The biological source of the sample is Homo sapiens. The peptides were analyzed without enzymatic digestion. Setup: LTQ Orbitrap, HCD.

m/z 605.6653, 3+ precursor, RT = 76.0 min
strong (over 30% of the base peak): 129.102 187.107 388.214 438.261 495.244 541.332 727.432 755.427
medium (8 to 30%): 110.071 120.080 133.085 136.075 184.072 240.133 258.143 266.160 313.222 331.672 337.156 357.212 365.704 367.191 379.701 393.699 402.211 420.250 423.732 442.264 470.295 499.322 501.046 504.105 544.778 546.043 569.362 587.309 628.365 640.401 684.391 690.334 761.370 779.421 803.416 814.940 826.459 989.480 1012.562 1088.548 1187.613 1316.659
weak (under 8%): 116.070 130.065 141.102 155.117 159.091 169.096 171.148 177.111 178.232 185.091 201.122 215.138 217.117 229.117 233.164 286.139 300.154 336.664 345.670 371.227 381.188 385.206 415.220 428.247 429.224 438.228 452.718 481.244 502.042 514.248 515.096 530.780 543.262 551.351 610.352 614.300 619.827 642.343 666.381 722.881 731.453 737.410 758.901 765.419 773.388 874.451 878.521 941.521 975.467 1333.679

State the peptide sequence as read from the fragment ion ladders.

Precursor: m/z 605.6653; charge: 3+; neutral mass: 1813.974 Da.

Take water plus a proton (19.018) as the start and read the y series from the C-terminus:
y2 187.107: +168.089 = perhaps A + P (order unknown)
y3 258.143: +71.036 = A
y4 371.227: +113.084 = L/I
y5 499.322: +128.095 = K
y6 628.365: +129.043 = E
y7 727.432: +99.067 = V
y9 941.521: +214.089 = perhaps D + V (order unknown)
y10 1012.562: +71.041 = A
Last y ion to whole peptide (MH+): 802.42 = a gap of unknown composition

b ions in order from the N-terminus, measured from a proton (1.007):
b2 266.160: +265.153 = perhaps H + K (order unknown)
b3 429.224: +163.064 = Y
b4 543.262: +114.038 = N
b5 690.334: +147.072 = F
b6 803.416: +113.082 = L/I
b7 874.451: +71.035 = A
b8 989.480: +115.029 = D
b9 1088.548: +99.068 = V
b10 1187.613: +99.065 = V
b11 1316.659: +129.046 = E

Putting the steps together: {265.153}YNFLADVVEKLA{168.089}. This is not a full sequence. L = Leu or Ile.

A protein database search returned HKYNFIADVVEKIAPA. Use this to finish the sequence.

HK weighs 265.154, for the gap of 265.153.
PA weighs 168.090, for the gap of 168.089.
The peptide's calculated mass is 1813.973 Da.

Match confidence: almost certain, 99%
Fragment annotation:
110.071 → imm H
120.080 → imm F
136.075 → imm Y
169.096 → y2-H2O+
187.107 → y2+
240.133 → y3-H2O+
258.143 → y3+
266.160 → b2+
286.139 → int ADV
300.154 → int IAD
313.222 → int KIA
336.664 → b5-H2O++
337.156 → b5-NH3++
345.670 → b5++
357.212 → int VEK
371.227 → y4+
385.206 → int ADVV
393.699 → b6-NH3++
402.211 → b6++
429.224 → b3+
442.264 → int EKIA
470.295 → int VEKI
495.244 → b8++
499.322 → y5+
543.262 → b4+
544.778 → b9++
610.352 → y6-H2O+
628.365 → y6+
690.334 → b5+
722.881 → b12++
727.432 → y7+
779.421 → b13++
803.416 → b6+
814.940 → b14++
874.451 → b7+
941.521 → y9+
989.480 → b8+
1012.562 → y10+
1088.548 → b9+
1187.613 → b10+
1316.659 → b11+